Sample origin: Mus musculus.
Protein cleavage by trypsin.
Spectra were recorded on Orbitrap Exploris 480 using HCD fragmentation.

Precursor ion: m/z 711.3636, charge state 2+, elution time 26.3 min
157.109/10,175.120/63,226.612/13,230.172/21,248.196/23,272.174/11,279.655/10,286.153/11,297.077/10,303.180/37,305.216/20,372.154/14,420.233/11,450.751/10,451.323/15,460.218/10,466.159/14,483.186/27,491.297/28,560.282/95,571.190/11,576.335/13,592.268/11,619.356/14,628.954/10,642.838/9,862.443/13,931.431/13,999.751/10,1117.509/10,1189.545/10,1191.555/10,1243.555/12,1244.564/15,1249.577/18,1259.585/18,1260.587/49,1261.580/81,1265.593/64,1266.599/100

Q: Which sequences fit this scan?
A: (tmtpro)-WQQDQEQR [98%]

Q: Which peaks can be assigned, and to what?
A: 157.109 -> y1-H2O | 175.120 -> y1 | 286.153 -> y2-NH3 | 303.180 -> y2 | 305.216 -> whole tag | 372.154 -> int(QQD) | 491.297 -> b1 | 560.282 -> y4 | 619.356 -> b2 | 862.443 -> b4 | 931.431 -> y7

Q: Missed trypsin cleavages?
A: Zero missed sites.

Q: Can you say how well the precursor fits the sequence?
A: Since the calculated m/z is 711.3583, the error works out to +7.5 ppm.